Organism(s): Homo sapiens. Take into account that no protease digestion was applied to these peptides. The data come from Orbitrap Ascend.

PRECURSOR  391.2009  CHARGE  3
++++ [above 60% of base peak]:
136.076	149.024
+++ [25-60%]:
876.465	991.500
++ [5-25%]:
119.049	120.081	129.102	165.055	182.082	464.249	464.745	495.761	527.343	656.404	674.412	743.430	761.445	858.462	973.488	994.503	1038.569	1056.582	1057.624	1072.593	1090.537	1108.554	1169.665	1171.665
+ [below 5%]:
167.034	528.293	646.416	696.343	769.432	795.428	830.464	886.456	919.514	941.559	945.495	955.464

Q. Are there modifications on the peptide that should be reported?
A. No modification to report.

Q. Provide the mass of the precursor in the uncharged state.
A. Computed: 1170.581 Da. Method: (m/z − 1.00728) × 3.

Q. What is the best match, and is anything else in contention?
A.
* RKNKFSDNY [99%]

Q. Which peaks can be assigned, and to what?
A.
imm(Y): 136.076
b(7): 876.465
b(8)-NH3: 973.488
b(6): 761.445
imm(F): 120.081
y(1): 182.082
b(8)++: 495.761
b(5)-H2O: 656.404
b(5): 674.412
b(4): 527.343
b(7)-H2O: 858.462
b(6)-H2O: 743.430
a(5): 646.416

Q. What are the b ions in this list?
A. b4, b5, b6, b7 and b8.

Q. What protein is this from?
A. Transcription initiation factor TFIID subunit 2 (TAF2, Q6P1X5), residues 785 to 793.